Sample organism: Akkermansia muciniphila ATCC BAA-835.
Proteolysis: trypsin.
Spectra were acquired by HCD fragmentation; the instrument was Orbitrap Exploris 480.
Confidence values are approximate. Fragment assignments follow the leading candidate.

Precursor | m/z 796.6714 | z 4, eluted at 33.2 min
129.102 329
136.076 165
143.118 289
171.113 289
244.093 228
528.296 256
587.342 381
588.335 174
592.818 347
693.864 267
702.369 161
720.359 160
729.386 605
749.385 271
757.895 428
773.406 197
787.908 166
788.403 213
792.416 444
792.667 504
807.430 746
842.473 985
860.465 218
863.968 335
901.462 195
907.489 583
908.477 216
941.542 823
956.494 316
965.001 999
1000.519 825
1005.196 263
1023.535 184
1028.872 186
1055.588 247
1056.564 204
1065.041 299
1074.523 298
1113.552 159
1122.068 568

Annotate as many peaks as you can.
965.001 y16++, 842.473 b8+, 1000.519 y17++, 941.542 b9+, 807.430 y13++, 729.386 b7+, 907.489 y15++, 1122.068 y19++, 792.667 precursor-NH3++++ isotope, 792.416 precursor-NH3++++, 757.895 y12++, 587.342 y4+, 592.818 b11++, 863.968 y14++, 129.102 y1-H2O+, 956.494 y16-NH3++, 1065.041 y18++, 143.118 a2+, 171.113 b2+, 749.385 y12-NH3++, 693.864 y11++, 1005.196 y26+++, 528.296 b10++, 1055.588 b10+, 244.093 NE internal, 773.406 y6+, 901.462 y7+, 1028.872 y27+++, 702.369 y5+, 720.359 b14-H2O++, 1113.552 y19-NH3++

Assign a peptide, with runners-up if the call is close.
VASSRLDIVNEADSLVQKTQQQADHFRK (99%)